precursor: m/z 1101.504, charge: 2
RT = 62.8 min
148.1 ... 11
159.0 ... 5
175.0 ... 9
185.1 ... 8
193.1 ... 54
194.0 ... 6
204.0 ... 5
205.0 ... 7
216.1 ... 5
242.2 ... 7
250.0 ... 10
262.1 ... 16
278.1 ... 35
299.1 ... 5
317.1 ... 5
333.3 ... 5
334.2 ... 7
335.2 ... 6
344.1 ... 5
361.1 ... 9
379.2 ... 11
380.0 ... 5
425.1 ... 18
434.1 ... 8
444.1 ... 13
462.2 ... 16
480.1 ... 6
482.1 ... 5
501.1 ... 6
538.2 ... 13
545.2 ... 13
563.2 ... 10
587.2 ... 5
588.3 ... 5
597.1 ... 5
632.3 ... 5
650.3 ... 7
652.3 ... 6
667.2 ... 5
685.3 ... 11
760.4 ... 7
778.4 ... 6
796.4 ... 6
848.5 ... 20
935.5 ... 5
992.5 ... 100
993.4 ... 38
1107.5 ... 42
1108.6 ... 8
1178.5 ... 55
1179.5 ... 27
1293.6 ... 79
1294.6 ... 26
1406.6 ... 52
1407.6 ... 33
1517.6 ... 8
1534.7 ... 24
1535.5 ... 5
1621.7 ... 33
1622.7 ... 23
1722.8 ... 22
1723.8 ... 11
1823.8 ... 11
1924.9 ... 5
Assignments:
| m/z | ion |
|---|---|
| 175.0 | y1 +R |
| 262.1 | y2 +S |
| 425.1 | y3 +Y |
| 538.2 | y4 +L |
| 685.3 | y5 +F |
| 848.5 | y6 +Y |
| 935.5 | y7 +S |
| 992.5 | y8 +G |
| 1107.5 | y9 +D |
| 1178.5 | y10 +A |
| 1293.6 | y11 +D |
| 1406.6 | y12 +L |
| 1534.7 | y13 +Q |
| 1621.7 | y14 +S |
| 1722.8 | y15 +T |
| 1823.8 | y16 +T |
| 1924.9 | y17 +T |
| 278.1 | b2 +[Carbamidomethyl]-YG |
| 379.2 | b3 +T |
| 480.1 | b4 +T |
| 796.4 | b7 +TSQ |
| 1517.6 | b14 |
| 667.2 | y5-H2O |
| 545.2 | y9-H2O²⁺ |
| 361.1 | b3-H2O |
| 462.2 | b4-H2O |
| 563.2 | b5-H2O |
| 650.3 | b6-H2O |
| 778.4 | b7-H2O |
| 193.1 | a1 |
| 250.0 | a2 |
| 993.4 | y8+i |
| 1108.6 | y9+i |
| 1179.5 | y10+i |
| 1294.6 | y11+i |
| 1407.6 | y12+i |
| 1622.7 | y14+i |
| 1723.8 | y15+i |
Peptide candidates: {"[Carbamidomethyl]-YGTTTSQLDADGSYFLYSR": "65%"}
Precursor neutral mass: 2200.993 Da

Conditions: Proteolysis was carried out with trypsin. Acquired with HCD fragmentation. Low-resolution MS/MS; allow 0.5 m/z on fragment masses.